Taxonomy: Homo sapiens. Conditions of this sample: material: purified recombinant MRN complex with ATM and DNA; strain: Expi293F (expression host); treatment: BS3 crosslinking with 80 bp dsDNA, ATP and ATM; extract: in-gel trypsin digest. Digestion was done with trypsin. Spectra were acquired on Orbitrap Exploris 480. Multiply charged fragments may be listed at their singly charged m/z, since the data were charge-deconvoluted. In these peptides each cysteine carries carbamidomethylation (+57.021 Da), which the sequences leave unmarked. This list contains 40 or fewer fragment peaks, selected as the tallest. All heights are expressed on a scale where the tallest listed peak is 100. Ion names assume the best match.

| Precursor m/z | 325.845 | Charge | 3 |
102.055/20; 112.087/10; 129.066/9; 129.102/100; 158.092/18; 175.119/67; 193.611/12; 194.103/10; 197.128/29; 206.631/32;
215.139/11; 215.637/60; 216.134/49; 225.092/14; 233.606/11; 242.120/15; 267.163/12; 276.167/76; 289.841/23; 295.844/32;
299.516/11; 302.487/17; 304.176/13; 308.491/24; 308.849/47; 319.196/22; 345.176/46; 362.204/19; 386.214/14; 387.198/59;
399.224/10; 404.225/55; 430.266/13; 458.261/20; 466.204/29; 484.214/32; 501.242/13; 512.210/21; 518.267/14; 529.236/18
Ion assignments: 175.119 y1 +R, 276.167 y2 +T, 404.225 y3 +Q, 518.267 y4 +N, 216.134 b2 +SK, 345.176 b3 +E, 458.261 b4 +I, 158.092 y1-NH3, 386.214 y3-H2O, 387.198 y3-NH3, 193.611 y3-H2O++, 194.103 y3-NH3++, 501.242 y4-NH3, 430.266 a4, 102.055 imm E, 112.087 imm R-NH3
Assignment: SKEINQTR
ID confidence: 99%
PTMs: none
Formula: C39H70N14O15
Share of listed intensity explained: 45%
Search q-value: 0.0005